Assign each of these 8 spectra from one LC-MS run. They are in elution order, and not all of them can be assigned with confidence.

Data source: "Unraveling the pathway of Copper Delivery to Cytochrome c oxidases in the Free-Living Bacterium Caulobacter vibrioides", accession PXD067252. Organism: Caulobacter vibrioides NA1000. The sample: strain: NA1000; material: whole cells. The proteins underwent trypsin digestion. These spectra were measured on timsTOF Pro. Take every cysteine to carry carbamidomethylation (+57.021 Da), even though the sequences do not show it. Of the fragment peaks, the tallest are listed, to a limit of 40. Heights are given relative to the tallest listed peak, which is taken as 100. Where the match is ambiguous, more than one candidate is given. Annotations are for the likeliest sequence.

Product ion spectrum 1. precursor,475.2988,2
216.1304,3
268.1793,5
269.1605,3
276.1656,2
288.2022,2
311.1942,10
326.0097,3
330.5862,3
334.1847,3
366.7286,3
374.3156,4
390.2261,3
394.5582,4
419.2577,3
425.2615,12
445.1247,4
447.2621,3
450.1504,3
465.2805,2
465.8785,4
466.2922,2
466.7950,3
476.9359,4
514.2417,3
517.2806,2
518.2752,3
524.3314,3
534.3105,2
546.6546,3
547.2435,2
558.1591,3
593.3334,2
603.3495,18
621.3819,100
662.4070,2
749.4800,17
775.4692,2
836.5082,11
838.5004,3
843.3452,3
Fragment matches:
288.2022: y2 +LR
425.2615: y3 +H
524.3314: y4 +V
621.3819: y5 +P
311.1942: y5(2+)
749.4800: y6 +K
836.5082: y7 +S
366.7286: y6-NH3(2+)
466.2922: precursor-H2O(2+)
334.1847: int PVH
466.7950: precursor-H2O(2+) isotope
Top hit: LSKPVHLR, 0.99
Modifications: none; Formula: C43H76N14O10; Termini: one end was not made by the enzyme; Order not shown by the fragments: L7-R8

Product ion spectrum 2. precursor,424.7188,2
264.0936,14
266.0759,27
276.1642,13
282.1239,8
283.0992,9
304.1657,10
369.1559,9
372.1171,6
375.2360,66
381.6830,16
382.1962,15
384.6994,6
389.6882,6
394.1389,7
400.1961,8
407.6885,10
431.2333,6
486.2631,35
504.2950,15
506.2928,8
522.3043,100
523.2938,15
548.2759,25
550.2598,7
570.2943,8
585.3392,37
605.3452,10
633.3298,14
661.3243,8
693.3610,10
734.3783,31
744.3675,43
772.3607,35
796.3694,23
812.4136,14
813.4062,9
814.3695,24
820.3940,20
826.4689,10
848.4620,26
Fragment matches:
276.1642: y2 +TR
375.2360: y3 +V
522.3043: y4 +F
605.3452: y5 +T(-h2o)
734.3783: y6 +E
504.2950: y4-H2O
Top hit: NET(-h2o)FVTR, 0.75; NE(-h2o)TFVTR, 0.10

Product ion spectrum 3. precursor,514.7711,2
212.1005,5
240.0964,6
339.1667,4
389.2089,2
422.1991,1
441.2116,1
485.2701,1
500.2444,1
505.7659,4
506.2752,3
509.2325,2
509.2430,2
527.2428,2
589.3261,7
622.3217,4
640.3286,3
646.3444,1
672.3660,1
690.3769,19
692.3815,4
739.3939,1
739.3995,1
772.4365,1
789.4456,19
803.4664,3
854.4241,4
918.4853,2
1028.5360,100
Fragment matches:
389.2089: y3 +VDR
589.3261: y5 +SI
690.3769: y6 +T
789.4456: y7 +V
240.0964: b2 +QE(-h2o)
339.1667: b3 +V
527.2428: b5 +TS
640.3286: b6 +I
739.3995: b7 +V
854.4241: b8 +D
485.2701: y4-NH3
672.3660: y6-H2O
422.1991: b4-H2O
509.2325: b5-H2O
622.3217: b6-H2O
212.1005: a2
505.7659: precursor-H2O(2+)
1028.5360: precursor
Top hit: QE(-h2o)VTSIVDR, 0.70

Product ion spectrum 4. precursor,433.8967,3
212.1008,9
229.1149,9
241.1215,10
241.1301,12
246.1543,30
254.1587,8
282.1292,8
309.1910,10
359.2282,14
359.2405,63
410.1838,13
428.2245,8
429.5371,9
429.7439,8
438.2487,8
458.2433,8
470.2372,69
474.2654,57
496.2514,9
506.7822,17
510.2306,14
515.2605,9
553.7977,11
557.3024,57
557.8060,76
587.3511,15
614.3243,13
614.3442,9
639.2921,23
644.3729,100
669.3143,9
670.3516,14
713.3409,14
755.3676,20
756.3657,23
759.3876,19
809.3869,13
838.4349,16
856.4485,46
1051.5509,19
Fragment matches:
246.1543: y2 +AR
359.2405: y3 +I
474.2654: y4 +D
587.3511: y5 +L
644.3729: y6 +G
759.3876: y7 +N(deam)
856.4485: y8 +P
506.7822: y9(2+) +R
557.3024: y10(2+) +T
713.3409: b6
838.4349: y8-H2O
639.2921: b5-NH3
809.3869: b7-NH3
428.2245: precursor-NH3(3+)
254.1587: int RP
470.2372: int TRPN(deam)
557.8060: y10(2+) isotope
Top hit: WTRPN(deam)GLDIAR, 0.98
Modifications: deamidation on N5; Formula: C57H90N18O17; Order not shown by the fragments: A10-R11

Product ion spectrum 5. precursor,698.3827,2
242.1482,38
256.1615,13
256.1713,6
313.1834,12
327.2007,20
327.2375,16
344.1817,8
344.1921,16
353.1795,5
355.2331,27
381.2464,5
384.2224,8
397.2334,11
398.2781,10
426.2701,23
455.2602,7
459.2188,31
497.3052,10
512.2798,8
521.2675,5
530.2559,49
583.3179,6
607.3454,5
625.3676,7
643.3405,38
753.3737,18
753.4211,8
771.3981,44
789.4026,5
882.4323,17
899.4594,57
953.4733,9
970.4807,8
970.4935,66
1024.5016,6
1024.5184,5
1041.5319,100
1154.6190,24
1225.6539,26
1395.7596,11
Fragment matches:
344.1921: y4
459.2188: y5 +D
530.2559: y6 +A
643.3405: y7 +I
771.3981: y8 +Q
899.4594: y9 +Q
970.4935: y10 +A
1041.5319: y11 +A
521.2675: y11(2+)
1154.6190: y12 +L
1225.6539: y13 +A
242.1482: b3 +AVA
355.2331: b4 +L
426.2701: b5 +A
497.3052: b6 +A
625.3676: b7 +Q
753.4211: b8 +Q
882.4323: y9-NH3
953.4733: y10-NH3
1024.5016: y11-NH3
327.2375: a4
398.2781: a5
1395.7596: precursor
327.2007: int ALAA
384.2224: int LAAQ
Top hit: AVALAAQQIADGS(-h2o)AK, 0.85
Modifications: dehydration on S13; Formula: C60H102N18O20; Order not shown by the fragments: A1-V2, G12-K15

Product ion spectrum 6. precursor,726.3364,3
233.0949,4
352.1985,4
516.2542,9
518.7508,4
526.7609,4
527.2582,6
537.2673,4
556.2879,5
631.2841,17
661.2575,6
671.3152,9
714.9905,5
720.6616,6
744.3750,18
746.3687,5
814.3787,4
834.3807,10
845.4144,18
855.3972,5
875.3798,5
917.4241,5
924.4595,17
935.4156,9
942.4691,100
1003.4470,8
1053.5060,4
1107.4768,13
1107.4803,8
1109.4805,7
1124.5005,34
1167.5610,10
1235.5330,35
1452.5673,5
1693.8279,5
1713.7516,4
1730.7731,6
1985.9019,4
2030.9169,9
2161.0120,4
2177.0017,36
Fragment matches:
516.2542: y4
631.2841: y5 +D
744.3750: y6 +L
845.4144: y7 +T
942.4691: y8 +P
1730.7731: y15
233.0949: b2 +MT
671.3152: b6
834.3807: b7 +Y
935.4156: b8 +T
1107.4768: b10 +GD
1235.5330: b11 +Q
924.4595: y8-H2O
1053.5060: y9-NH3
526.7609: y9-H2O(2+)
527.2582: y9-NH3(2+)
1713.7516: y15-NH3
917.4241: b8-H2O
720.6616: precursor-NH3(3+)
2177.0017: precursor
352.1985: int TIH
Top hit: MTTIHSYTGDQPTLDTMHK, 0.99
Modifications: none; Formula: C92H145N25O32S2; Termini: one end was not made by the enzyme; Order not shown by the fragments: M1-T2, T3-I4, H5-S6, G9-D10, T16-K19

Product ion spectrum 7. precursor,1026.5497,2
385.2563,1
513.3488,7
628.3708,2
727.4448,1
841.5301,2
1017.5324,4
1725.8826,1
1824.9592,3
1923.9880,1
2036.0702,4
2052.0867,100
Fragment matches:
513.3488: y4
628.3708: y5 +D
727.4448: y6 +V
1725.8826: y16
1824.9592: y17 +V
1017.5324: precursor-H2O(2+)
2052.0867: precursor
Top hit: NIVSGGTDSHLMLVDLRPK, 0.90
Modifications: none; Formula: C88H150N26O28S; Termini: one end was not made by the enzyme; Order not shown by the fragments: N1-I2, S4-L13, L16-K19

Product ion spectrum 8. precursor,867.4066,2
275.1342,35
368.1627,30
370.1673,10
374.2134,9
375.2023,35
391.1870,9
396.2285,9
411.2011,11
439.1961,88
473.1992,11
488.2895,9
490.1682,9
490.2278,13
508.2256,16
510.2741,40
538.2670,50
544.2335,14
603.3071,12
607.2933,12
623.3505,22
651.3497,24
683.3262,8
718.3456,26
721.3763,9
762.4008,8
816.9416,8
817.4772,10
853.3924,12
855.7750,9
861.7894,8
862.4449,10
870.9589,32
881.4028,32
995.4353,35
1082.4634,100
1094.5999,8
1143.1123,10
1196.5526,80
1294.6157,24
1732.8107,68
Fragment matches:
375.2023: y3 +Q(deam)AR
490.2278: y4 +D
603.3071: y5 +L
718.3456: y6 +D
881.4028: y7 +Y
1196.5526: y10 +LSD
368.1627: b3 +YGF
439.1961: b4 +A
538.2670: b5 +V
651.3497: b6 +L
853.3924: b8 +SD
473.1992: y4-NH3
411.2011: a4
510.2741: a5
Top hit: YGFAVLSDYDLDQ(deam)AR, 0.95
Modifications: deamidation on Q13; Formula: C78H112N18O27; Order not shown by the fragments: Y1-F3, S7-D8, Q13-R15